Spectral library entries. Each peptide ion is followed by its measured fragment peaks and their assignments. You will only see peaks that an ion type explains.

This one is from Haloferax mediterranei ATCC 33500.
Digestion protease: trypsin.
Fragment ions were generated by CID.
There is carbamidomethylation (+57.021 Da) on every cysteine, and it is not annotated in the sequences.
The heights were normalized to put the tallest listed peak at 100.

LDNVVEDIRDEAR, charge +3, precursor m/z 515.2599
[72.080,10.6] = immonium V
[86.095,100.0] = immonium L/I
[87.054,12.5] = immonium N
[102.054,8.3] = immonium E
[175.117,10.1] = y1
[201.122,30.1] = a2
[229.117,23.5] = b2
[325.146,6.6] = b3-18
[343.165,6.6] = b3
[375.192,6.7] = y3
[380.209,11.6] = y6^2
[457.230,5.5] = int. VEDI
[502.240,19.9] = y8^2
[551.781,31.2] = y9^2
[601.301,9.9] = y10^2
[658.339,30.5] = y11^2
[715.847,24.3] = y12^2
Match confidence: 0.90